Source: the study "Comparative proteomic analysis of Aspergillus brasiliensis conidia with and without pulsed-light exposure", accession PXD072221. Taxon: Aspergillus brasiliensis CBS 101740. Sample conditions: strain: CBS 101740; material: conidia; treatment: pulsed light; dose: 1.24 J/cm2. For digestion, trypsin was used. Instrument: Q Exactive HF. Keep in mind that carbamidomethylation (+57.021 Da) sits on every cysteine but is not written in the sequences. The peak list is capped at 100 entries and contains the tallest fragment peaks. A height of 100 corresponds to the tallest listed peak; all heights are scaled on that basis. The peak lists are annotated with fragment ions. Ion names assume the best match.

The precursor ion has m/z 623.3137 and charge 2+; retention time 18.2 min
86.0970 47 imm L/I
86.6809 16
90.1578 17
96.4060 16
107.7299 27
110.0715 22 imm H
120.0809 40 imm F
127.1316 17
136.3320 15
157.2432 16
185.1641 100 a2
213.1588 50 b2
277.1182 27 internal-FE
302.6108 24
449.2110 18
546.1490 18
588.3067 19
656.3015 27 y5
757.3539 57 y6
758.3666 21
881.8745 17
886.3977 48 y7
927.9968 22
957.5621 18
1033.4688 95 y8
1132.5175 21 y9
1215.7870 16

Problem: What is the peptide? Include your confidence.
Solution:
1) IVFETSEQHR (99%)

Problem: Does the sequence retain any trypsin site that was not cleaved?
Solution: None.